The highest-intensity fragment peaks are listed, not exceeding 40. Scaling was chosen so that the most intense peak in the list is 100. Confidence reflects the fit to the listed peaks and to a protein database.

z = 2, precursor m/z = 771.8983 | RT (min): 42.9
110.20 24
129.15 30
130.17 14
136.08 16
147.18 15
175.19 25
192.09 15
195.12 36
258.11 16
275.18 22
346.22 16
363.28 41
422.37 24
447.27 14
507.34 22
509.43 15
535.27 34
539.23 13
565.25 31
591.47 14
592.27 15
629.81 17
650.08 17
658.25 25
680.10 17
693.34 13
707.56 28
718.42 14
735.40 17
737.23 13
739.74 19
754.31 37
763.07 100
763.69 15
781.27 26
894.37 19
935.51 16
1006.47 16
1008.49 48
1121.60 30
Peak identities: 175.19 -> y1 +R; 363.28 -> y3 +TS; 565.25 -> y5 +SD; 680.10 -> y6 +D; 781.27 -> y7 +T; 894.37 -> y8 +L; 1008.49 -> y9 +N; 1121.60 -> y10 +L; 629.81 -> y11^2 +H; 658.25 -> y12^2 +G; 422.37 -> b4; 535.27 -> b5 +L; 346.22 -> y3-17; 507.34 -> a5; 763.07 -> precursor-18^2; 110.20 -> imm. H
Hits:
1) KVGHLNLTDSDTSR | very high
Molecular formula: C63H107N21O24
Calculated mass: 1541.7798 Da
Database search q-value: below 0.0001

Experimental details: Species of origin: Salmonella phage SPN3US. Digestion was done with trypsin. Data were collected on Orbitrap Fusion Lumos. Fragment m/z values are accurate only to about 0.5.